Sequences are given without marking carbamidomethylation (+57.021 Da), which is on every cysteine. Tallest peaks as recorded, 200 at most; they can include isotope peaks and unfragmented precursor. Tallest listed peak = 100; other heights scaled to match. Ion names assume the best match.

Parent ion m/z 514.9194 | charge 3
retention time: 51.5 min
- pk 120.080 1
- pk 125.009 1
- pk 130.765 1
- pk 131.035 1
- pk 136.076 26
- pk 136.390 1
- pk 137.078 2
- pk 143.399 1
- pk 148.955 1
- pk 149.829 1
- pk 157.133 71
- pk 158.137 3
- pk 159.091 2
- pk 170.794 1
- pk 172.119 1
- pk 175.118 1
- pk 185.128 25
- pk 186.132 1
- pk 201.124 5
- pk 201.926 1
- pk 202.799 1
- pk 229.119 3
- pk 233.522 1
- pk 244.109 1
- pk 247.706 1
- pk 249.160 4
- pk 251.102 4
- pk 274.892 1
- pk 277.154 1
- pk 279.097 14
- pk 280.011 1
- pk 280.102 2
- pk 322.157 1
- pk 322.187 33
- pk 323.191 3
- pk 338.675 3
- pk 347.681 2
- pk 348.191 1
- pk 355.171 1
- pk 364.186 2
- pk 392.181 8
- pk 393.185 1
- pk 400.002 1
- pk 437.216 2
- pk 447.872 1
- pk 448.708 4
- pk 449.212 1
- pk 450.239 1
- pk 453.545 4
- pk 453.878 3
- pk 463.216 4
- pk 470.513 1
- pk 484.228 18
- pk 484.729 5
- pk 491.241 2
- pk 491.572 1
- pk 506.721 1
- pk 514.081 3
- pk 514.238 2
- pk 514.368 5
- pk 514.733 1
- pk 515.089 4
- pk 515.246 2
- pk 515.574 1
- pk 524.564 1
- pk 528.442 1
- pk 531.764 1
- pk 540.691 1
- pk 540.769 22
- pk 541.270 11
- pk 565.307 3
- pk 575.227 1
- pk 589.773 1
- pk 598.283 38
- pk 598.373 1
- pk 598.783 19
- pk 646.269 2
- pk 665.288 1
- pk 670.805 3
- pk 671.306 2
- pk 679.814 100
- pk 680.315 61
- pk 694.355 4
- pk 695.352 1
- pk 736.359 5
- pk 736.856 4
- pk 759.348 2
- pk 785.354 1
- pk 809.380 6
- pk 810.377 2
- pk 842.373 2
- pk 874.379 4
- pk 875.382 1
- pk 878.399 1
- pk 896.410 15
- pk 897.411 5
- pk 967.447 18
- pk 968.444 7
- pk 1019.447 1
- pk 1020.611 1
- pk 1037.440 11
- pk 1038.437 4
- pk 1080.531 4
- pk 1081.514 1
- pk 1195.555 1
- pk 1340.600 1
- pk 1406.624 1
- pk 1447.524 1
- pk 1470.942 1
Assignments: y1 +R (175.12), y2 +F (322.19), y3 +D (437.22), y4 +K (565.31), y5 +E (694.36), y5++ (347.68), y6 +D (809.38), y7 +S (896.41), y7++ (448.71), y8 +A (967.45), y8++ (484.23), y9 +I (1080.53), y9++ (540.77), y10 +D (1195.56), y10++ (598.28), y11++ +Y (679.81), y11+++ (453.55), y12++ +L (736.36), y12+++ (491.24), b2 +AL (185.13), b3 +Y (348.19), b4 +D (463.22), y5-H2O++ (338.68), y7-H2O (878.40), y9-H2O++ (531.76), y10-NH3++ (589.77), y11-H2O (1340.60), y11-H2O++ (670.81), a2 (157.13), int. DI-CO (201.12), int. DI (229.12), int. LY-CO (249.16), int. YD-CO (251.10), int. LY (277.15), int. YD (279.10), int. LYD (392.18), imm. F (120.08), imm. Y (136.08), imm. Y M+1 (137.08), a2 M+1 (158.14), b2 M+1 (186.13), int. YD M+1 (280.10), y2 M+1 (323.19), int. LYD M+1 (393.19), y7++ M+1 (449.21), y11+++ M+1 (453.88), y8++ M+1 (484.73), y12+++ M+1 (491.57), y9++ M+1 (541.27), y10++ M+1 (598.78), y11-H2O++ M+1 (671.31), y11++ M+1 (680.32), y12++ M+1 (736.86), y6 M+1 (810.38), y7 M+1 (897.41), y8 M+1 (968.44)
Hits:
1) ALYDIASDEKDFR, 0.99
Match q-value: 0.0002
From protein: WW domain-containing protein C2F3.14c (SPAC2F3.14c, O14097)
Position in protein: 312-324
Neutral mass: 1541.736 Da

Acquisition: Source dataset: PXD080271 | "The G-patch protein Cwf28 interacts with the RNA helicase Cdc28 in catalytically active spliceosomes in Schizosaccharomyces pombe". In terms of species, the sample is from Schizosaccharomyces pombe. Sample conditions: strain: h- cwf28-TAP::KanMX4; genotype: Cwf28 C-terminally TAP-tagged; material: tandem affinity purification eluate from cells; treatment: bait: Cwf28-TAP; medium: YE + 5S, 32 °C; extract: tandem affinity purification, tryptic digest. Proteins were subjected to digestion with trypsin. Which instrument and fragmentation? LTQ Orbitrap Elite and HCD.